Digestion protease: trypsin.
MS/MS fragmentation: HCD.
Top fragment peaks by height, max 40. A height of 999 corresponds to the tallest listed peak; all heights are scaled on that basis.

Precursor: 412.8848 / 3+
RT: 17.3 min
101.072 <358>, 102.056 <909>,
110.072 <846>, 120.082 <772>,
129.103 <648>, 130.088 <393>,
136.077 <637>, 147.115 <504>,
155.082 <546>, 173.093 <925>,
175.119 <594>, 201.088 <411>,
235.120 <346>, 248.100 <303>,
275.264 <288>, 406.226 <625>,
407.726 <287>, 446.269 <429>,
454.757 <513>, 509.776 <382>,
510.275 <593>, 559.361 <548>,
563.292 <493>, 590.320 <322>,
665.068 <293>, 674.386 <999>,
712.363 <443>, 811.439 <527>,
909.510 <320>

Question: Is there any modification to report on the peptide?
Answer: Modifications to report: none.

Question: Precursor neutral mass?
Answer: 1235.633 Da, found by subtracting 1.00728 from the m/z and multiplying the difference by 3.

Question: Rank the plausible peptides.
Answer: AEQPHDLSAIR (near certain, 99%)

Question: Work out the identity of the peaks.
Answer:
101.072: imm Q
102.056: imm E
110.072: imm H
173.093: a_2
175.119: y_1
201.088: b_2
235.120: internal PH
406.226: y_7²⁺
446.269: y_4
454.757: y_8²⁺
509.776: y_9-H2O²⁺
510.275: y_9-NH3²⁺
559.361: y_5
674.386: y_6
811.439: y_7